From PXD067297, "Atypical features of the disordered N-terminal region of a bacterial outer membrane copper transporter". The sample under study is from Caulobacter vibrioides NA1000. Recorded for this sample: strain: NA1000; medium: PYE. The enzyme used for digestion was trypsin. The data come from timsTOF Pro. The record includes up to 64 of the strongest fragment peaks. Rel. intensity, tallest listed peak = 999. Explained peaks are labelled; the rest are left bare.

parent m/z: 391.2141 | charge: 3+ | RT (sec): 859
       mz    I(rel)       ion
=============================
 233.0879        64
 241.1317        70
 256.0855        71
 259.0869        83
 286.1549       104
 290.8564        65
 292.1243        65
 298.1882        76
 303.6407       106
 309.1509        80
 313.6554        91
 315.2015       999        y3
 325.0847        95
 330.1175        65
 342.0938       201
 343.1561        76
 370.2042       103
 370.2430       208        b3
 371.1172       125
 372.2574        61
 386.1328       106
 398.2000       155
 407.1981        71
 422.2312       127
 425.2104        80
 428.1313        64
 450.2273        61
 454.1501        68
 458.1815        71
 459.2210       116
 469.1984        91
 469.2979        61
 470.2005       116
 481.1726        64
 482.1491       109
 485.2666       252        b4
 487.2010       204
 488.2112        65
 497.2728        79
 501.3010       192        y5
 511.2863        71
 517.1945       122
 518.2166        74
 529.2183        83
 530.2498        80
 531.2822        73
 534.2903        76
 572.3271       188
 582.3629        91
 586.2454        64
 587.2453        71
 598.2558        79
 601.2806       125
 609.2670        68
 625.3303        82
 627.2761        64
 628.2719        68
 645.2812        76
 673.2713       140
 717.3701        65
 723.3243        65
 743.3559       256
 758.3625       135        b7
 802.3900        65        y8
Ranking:
#1 IKQDDASVPAK, near certain
Calculated monoisotopic mass: 1170.6245 Da
From protein: Protease II PtrB (ptrB, A0A0H3C724)
Position in protein: 116-126
Species: Caulobacter vibrioides
Neutral mass: 1170.620 Da
Stretches of unproven order: I1-Q3, D5-A6, P9-K11